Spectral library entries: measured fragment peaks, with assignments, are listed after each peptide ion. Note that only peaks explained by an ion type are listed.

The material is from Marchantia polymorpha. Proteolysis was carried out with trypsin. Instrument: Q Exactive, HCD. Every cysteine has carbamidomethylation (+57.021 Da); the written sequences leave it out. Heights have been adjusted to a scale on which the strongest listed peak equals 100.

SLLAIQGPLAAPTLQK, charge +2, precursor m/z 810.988
• 101.072: 29 = imm Q
• 129.103: 47 = y1-H2O
• 130.087: 16 = y1-NH3
• 147.113: 28 = y1
• 157.134: 16 = int(LA-CO)
• 173.129: 37 = a2
• 185.129: 27 = int(LA)
• 201.124: 80 = b2
• 211.145: 14 = int(PL)
• 227.177: 13 = int(LL)
• 242.151: 17 = int(IQ)
• 296.199: 15 = b3-H2O
• 314.208: 95 = b3
• 367.238: 41 = b4-H2O
• 385.246: 100 = b4
• 498.328: 14 = b5
• 568.350: 14 = y5-H2O
• 586.359: 81 = y5
• 657.395: 30 = y6
• 938.568: 41 = y9
• 995.599: 74 = y10
• 1106.621: 28 = y11-NH3
• 1123.654: 26 = y11
Confidence: very strong

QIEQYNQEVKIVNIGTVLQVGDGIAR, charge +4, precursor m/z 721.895
• 101.072: 18 = a1
• 102.056: 10 = imm E
• 136.076: 8 = imm Y
• 173.129: 8 = int(TV-CO)
• 175.120: 11 = y1
• 200.140: 8 = int(NI-CO)
• 201.124: 9 = int(TV)
• 214.156: 17 = a2
• 225.125: 8 = b2-NH3
• 228.136: 15 = int(NI)
• 242.151: 37 = b2
• 246.156: 13 = y2
• 341.220: 11 = int(VLQ)
• 371.193: 8 = b3
• 399.219: 16 = y8-H2O²⁺
• 408.223: 7 = y8²⁺
• 416.263: 44 = y4
• 531.290: 14 = y5
• 588.312: 100 = y6
• 687.380: 70 = y7
• 784.901: 7 = b13-H2O²⁺
• 785.403: 8 = b13-NH3²⁺
• 793.908: 10 = b13²⁺
• 798.414: 17 = y8-NH3
• 815.440: 57 = y8
• 850.448: 8 = b14²⁺
• 920.486: 21 = b16-H2O²⁺
• 928.525: 28 = y9
• 970.514: 9 = b17-NH3²⁺
• 1132.528: 7 = b9
Confidence: very strong

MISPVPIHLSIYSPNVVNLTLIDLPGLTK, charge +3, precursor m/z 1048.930
• 104.053: 8 = imm M
• 129.103: 10 = y1-H2O
• 136.076: 15 = imm Y
• 201.124: 9 = y4-NH3²⁺
• 212.103: 49 = int(PN)
• 214.119: 10 = int(NV)
• 217.137: 35 = a2
• 245.132: 19 = b2
• 248.161: 16 = y2
• 284.159: 12 = int(SPV)
• 311.172: 39 = int(PNV)
• 332.163: 16 = b3
• 398.204: 11 = int(SPNV)
• 410.241: 14 = int(PNVV)
• 515.320: 100 = y5
• 524.282: 8 = int(PNVVN)
• 628.405: 38 = y6
• 637.369: 8 = int(PNVVNL)
• 743.431: 42 = y7
• 825.446: 14 = b15²⁺
• 856.515: 51 = y8
• 874.978: 19 = b16²⁺
• 875.481: 24 = b8
• 916.002: 8 = b17-NH3²⁺
• 969.600: 35 = y9
• 1038.069: 9 = b19²⁺
• 1038.578: 14 = b19²⁺ isotope
• 1070.648: 51 = y10
• 1183.734: 13 = y11
• 1297.780: 31 = y12
• 1351.745: 12 = b12
• 1396.849: 12 = y13
• 1438.786: 19 = b13
Confidence: very strong